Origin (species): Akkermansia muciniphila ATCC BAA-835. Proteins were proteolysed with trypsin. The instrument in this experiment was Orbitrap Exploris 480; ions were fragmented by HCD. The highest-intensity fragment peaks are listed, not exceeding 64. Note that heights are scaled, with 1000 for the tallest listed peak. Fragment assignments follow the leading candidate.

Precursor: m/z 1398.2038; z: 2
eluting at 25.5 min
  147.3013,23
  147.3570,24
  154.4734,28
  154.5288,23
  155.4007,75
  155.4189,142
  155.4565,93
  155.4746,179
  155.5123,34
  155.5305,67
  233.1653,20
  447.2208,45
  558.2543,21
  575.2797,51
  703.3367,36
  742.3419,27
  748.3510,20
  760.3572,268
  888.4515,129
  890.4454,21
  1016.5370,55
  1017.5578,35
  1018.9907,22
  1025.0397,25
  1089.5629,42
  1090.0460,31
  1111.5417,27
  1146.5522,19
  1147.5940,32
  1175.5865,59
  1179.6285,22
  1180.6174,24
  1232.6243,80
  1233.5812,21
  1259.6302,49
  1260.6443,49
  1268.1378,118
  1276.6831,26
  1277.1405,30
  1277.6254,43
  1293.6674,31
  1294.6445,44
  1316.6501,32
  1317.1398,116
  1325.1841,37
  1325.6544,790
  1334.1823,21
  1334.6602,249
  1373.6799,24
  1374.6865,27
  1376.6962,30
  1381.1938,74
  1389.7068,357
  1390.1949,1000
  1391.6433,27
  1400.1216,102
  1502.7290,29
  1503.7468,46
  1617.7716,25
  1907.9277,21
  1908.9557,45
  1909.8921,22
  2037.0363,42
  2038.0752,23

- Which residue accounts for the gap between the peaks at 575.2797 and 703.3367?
  The spacing of 128.0570 matches glutamine (Q), whose residue mass is 128.0586.

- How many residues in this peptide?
  23 amino acid residues.

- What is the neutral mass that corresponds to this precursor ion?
  By the relation M = (m/z − 1.00728) × 2, M is 2794.393 Da.

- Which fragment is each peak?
  447.2208: y4 | 575.2797: y5 | 703.3367: y6 | 760.3572: y7 | 888.4515: y8 | 1016.5370: y9 | 1179.6285: y10 | 1293.6674: y11 | 1268.1378: y21^2 | 748.3510: b6 | 1373.6799: b11 | 1502.7290: b12 | 890.4454: b14^2 | 1907.9277: b15 | 558.2543: y5-NH3 | 742.3419: y7-H2O | 1259.6302: y21-NH3^2 | 1316.6501: b22-NH3^2 | 233.1653: a2 | 1389.7068: precursor-NH3^2 | 1374.6865: b11 M+1

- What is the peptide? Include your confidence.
  1. FITQEEIERINENYKKGQQNADK (confident)

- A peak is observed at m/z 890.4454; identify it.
  The peak at m/z 890.4454 comes from b14^2, that is, the first 14 residues (FITQEEIERINENY), charge 2+.

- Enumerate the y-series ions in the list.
  y4, y5, y6, y7, y8, y9, y10, y11 and y21.

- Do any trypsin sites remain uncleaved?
  3, located after R9, K15 and K16.

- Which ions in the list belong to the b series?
  b6, b11, b12, b14 and b15.